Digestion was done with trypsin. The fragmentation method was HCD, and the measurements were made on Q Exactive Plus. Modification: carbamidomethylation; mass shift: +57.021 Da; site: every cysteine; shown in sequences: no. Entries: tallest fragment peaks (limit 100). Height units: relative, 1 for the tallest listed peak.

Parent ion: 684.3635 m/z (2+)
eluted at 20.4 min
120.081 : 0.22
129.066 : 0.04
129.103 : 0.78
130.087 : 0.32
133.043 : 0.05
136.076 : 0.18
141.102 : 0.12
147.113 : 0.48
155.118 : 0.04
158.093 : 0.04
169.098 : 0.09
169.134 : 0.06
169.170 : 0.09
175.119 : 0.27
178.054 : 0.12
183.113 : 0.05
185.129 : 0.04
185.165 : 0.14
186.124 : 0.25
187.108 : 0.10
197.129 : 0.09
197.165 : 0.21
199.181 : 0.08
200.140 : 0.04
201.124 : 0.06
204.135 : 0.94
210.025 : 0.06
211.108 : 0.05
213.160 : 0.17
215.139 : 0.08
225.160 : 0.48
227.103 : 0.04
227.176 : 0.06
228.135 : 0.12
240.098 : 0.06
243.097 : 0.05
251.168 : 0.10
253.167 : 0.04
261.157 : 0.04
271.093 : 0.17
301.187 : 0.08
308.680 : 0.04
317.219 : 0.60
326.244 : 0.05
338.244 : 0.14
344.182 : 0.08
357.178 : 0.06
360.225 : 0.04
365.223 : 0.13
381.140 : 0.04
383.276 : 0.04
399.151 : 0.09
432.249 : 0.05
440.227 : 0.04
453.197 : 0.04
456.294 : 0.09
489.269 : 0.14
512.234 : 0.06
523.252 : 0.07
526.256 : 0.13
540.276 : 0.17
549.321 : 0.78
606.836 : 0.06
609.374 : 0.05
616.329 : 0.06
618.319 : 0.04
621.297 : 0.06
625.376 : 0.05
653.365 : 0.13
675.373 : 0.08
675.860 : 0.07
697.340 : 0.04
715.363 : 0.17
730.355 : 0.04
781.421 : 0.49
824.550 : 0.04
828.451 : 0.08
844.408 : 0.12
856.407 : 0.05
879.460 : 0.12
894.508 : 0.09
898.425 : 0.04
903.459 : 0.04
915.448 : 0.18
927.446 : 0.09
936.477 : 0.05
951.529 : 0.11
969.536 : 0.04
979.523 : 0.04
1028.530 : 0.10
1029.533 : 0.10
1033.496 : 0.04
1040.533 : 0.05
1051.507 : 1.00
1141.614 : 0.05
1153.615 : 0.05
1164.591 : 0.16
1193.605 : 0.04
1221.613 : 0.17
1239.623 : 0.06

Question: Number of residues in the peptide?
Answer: 12 residues long.

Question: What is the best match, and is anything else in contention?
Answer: [Delta:H(2)C(2)]-EDLRLPEGDLGK
Probability correct: 85%
Runners-up: other (confidence 15%)

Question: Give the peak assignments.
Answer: 147.113 (y1); 204.135 (y2); 317.219 (y3); 432.249 (y4); 489.269 (y5); 715.363 (y7); 828.451 (y8); 549.321 (y10^2); 606.836 (y11^2); 271.093 (b2); 540.276 (b4); 653.365 (b5); 879.460 (b7); 440.227 (b7^2); 936.477 (b8); 1051.507 (b9); 526.256 (b9^2); 1164.591 (b10); 1221.613 (b11); 129.103 (y1-H2O); 130.087 (y1-NH3); 186.124 (y2-H2O); 187.108 (y2-NH3); 523.252 (b4-NH3); 1033.496 (b9-H2O); 243.097 (a2); 227.103 (int(PE)); 383.276 (int(LRL)); 399.151 (int(PEGD)); 512.234 (int(PEGDL))